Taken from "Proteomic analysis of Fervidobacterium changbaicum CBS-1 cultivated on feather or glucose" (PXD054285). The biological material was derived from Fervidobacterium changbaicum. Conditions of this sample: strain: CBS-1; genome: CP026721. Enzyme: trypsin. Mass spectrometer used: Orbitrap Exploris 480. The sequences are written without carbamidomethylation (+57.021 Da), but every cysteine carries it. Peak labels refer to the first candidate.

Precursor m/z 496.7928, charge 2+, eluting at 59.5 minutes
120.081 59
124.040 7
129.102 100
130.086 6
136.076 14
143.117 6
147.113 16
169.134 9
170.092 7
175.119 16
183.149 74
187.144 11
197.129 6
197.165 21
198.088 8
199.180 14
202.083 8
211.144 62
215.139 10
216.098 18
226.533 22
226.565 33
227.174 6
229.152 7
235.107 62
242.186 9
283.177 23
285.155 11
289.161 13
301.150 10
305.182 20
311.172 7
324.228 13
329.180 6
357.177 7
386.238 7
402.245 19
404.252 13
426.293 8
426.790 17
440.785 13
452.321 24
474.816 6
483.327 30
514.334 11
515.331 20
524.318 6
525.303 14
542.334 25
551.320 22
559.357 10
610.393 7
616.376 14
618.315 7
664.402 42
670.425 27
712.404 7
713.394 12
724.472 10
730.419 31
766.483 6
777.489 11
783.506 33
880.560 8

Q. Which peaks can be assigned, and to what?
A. 147.113 [y1], 305.182 [y3], 404.252 [y4], 551.320 [y5], 664.402 [y6], 777.489 [y7], 216.098 [b3], 329.180 [b4], 129.102 [y1-H2O], 130.086 [y1-NH3], 386.238 [y4-H2O], 198.088 [b3-H2O], 311.172 [b4-H2O], 120.081 [imm. F]

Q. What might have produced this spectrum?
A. GGTILFVGTK - secure, 99%

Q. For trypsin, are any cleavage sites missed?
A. There are none.

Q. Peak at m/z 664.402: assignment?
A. For m/z 664.402, the assignment is y6: the last 6 residues (LFVGTK), charge 1+.